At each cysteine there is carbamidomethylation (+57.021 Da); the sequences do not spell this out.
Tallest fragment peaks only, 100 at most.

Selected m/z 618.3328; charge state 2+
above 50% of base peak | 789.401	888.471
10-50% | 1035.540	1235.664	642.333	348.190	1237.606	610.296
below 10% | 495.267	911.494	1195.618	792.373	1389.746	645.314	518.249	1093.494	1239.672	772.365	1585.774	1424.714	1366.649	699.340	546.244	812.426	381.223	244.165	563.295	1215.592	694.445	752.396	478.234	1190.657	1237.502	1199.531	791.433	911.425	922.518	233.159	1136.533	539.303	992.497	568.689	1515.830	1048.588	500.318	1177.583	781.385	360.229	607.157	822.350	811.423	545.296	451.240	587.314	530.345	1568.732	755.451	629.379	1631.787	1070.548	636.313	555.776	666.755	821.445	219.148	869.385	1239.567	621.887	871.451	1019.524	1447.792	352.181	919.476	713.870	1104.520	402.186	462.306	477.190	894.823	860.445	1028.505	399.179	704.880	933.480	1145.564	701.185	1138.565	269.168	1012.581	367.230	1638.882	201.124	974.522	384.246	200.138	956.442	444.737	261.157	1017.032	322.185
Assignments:
- y2, 244.165
- y3, 381.223
- y4, 495.267
- y5, 642.333
- y6, 789.401
- y7, 888.471
- y7++, 444.737
- y8, 1035.540
- b2, 201.124
- b3, 348.190
- b8, 992.497
- y4-NH3, 478.234
- y7-NH3, 871.451
- internal LF, 261.157
- internal LFV, 360.229
- internal FNH, 399.179
- internal FFNH, 546.244
Peptide matches:
1. SLFVFFNHPK | 99%
Mass error: +0.9 ppm
Explained intensity: 43%
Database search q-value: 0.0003
Source protein: Eukaryotic translation initiation factor 3 subunit E (Eif3e, P60229)
Residues: 218-227
Species: Mus musculus
Measured neutral mass: 1234.651 Da
Stretches of unproven order: S1-L2, P9-K10

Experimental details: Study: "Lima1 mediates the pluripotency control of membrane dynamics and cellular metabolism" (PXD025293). The sample originates from Mus musculus. Conditions of this sample: treatment: proximity-dependent biotinylation of Lima1 interactors; extract: anti-biotin antibody enrichment of biotinylated peptides. Cleavage enzyme: trypsin. Note that the instrument was timsTOF Pro. Processing: isotope clusters collapsed and converted to charge 1; other peaks left as measured.